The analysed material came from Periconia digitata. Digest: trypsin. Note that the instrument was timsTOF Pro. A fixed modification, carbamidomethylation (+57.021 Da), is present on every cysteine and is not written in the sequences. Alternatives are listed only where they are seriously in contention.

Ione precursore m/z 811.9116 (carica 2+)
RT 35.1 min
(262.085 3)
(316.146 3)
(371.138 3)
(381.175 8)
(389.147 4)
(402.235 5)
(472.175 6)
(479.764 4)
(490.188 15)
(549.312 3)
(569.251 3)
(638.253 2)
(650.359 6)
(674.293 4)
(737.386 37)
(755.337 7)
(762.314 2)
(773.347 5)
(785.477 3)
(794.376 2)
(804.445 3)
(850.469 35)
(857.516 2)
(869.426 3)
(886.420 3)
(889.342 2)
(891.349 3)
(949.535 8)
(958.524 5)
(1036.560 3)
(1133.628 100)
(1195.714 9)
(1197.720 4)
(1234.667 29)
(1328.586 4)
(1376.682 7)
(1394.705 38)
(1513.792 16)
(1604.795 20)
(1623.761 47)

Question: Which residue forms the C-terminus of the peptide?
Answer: R (arginine).

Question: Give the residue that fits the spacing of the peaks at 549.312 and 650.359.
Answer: The separation is 101.047, consistent with threonine (T) at residue mass 101.048.

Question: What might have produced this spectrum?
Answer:
* EVCTPSVISTFINR - 0.99

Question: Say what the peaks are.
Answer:
262.085 internal CT
371.138 b3-H2O
389.147 b3
402.235 y3
472.175 b4-H2O
490.188 b4
549.312 y4
650.359 y5
674.293 b6
737.386 y6
755.337 b7-H2O
773.347 b7
850.469 y7
886.420 b8
949.535 y8
1036.560 y9
1133.628 y10
1234.667 y11
1376.682 y12-H2O
1394.705 y12

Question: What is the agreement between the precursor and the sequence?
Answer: Compared with the calculated m/z (811.9140), the error amounts to -2.9 ppm.

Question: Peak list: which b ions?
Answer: b3, b4, b6, b7 and b8.

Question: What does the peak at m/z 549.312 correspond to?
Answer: m/z 549.312, ion y4, the last 4 residues (FINR), charge 1+.

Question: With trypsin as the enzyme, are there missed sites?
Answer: Missed sites: 0.